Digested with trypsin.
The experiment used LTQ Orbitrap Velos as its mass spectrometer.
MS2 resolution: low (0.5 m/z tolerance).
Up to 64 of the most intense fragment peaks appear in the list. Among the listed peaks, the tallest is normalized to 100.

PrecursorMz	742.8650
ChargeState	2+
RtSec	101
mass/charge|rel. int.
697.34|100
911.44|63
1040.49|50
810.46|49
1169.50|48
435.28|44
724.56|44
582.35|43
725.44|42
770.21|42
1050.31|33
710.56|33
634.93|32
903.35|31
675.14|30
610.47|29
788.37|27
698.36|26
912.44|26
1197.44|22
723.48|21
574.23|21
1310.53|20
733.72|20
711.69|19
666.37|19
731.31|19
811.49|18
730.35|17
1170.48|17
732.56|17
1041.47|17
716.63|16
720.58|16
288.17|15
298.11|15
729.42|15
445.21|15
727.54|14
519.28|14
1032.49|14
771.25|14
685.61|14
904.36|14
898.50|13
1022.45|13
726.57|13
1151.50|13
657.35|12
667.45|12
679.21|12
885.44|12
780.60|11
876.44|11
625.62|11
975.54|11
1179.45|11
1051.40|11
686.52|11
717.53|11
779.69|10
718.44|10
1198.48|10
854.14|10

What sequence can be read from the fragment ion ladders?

In neutral form, the 2+ precursor at m/z 742.8650 has a mass of 1483.715 Da.

y fragments, read from the C-terminus, starting with one water and one proton (19.018):
y2 288.17: +269.15 = a gap consistent with L/I + R
y3 435.28: +147.11 = F
y4 582.35: +147.07 = F
y5 697.34: +114.99 = D
y6 810.46: +113.12 = L/I
y7 911.44: +100.98 = T
y8 1040.49: +129.05 = E
y9 1169.50: +129.01 = E
From: last y ion; to: whole peptide (MH+); difference: 315.22 = a gap consistent with E + W

Stepping through the b ions from the N-terminus, beginning from a proton (1.007):
b(n) 445.21: +444.20 = a stretch that the mass alone does not identify
b(n) 574.23: +129.02 = E
b(n) 675.14: +100.91 = T
b(n) 788.37: +113.23 = L/I
b(n) 903.35: +114.98 = D
b(n) 1050.31: +146.96 = F
b(n) 1197.44: +147.13 = F
b(n) 1310.53: +113.09 = L/I
Step from the last b ion to MH+ less water: 156.18 = R

Putting the steps together: [315.22]EETLDFFLR. This is not a full sequence. L is written for L/I.

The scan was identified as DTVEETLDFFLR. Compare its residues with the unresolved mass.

315.22 = DTV (calculated 315.143)
Calculated mass 1483.719 Da; observed 1483.715 Da.

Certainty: firm
Labelled peaks: y5+ 697.34 | y7+ 911.44 | y8+ 1040.49 | y6+ 810.46 | y9+ 1169.50 | y3+ 435.28 | y4+ 582.35 | b9+ 1050.31 | y10++ 634.93 | b8+ 903.35 | b6+ 675.14 | b7+ 788.37 | y5+ iso1 698.36 | y7+ iso1 912.44 | b10+ 1197.44 | b5+ 574.23 | b11+ 1310.53 | p-H2O++ 733.72 | y6+ iso1 811.49 | y9+ iso1 1170.48 | y8+ iso1 1041.47 | y2+ 288.17 | b3-H2O+ 298.11 | b4+ 445.21 | b9-H2O+ 1032.49 | y11++ 685.61 | b8+ iso1 904.36 | y8-H2O+ or a9+ 1022.45 | y9-H2O+ 1151.50 | b8-H2O+ 885.44 | b10-H2O+ 1179.45 | b9+ iso1 1051.40 | b10+ iso1 1198.48